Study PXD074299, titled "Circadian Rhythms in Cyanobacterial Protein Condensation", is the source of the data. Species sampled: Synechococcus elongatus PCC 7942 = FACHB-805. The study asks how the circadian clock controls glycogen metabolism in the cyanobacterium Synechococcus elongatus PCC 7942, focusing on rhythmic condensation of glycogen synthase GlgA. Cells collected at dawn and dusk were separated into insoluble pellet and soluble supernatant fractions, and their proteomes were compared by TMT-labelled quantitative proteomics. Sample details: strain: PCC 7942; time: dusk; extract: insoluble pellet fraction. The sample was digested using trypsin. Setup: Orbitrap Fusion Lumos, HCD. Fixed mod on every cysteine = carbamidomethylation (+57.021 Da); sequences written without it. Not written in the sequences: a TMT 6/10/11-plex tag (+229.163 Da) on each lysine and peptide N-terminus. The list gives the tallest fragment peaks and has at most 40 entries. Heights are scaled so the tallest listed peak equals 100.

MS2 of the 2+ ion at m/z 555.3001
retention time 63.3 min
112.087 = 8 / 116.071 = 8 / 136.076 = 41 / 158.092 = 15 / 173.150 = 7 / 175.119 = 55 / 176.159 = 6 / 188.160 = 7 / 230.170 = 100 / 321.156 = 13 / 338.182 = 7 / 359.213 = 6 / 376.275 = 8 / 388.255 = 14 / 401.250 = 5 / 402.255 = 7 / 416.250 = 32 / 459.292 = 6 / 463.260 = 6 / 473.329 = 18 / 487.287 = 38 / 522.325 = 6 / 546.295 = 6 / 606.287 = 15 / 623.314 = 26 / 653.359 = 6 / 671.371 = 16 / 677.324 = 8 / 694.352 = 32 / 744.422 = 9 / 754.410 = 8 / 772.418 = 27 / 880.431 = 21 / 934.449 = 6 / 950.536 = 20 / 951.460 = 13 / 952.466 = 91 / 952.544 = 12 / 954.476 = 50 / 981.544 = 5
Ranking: {"WAPSTYR": 0.99}
Mods: only the fixed ones | Precursor mass error: -1.1 ppm | Matched intensity: 61% | Cleavages seen: 5 of 6 | Residues whose order the peaks leave open: P3-S4
What each peak is: intact tag (230.170) | y(1) (175.119) | imm(Y) (136.076) | b(2) (487.287) | y(6) (694.352) | b(1) (416.250) | b(5) (772.418) | y(5) (623.314) | b(4) (671.371) | y(1)-NH3 (158.092) | y(5)-NH3 (606.287) | a(1) (388.255) | y(2)-NH3 (321.156) | a(5) (744.422) | y(6)-NH3 (677.324) | imm(R-NH3) (112.087) | b(5)-H2O (754.410) | y(2) (338.182) | prec-H2O++ (546.295) | a(2) (459.292) | b(4)-H2O (653.359)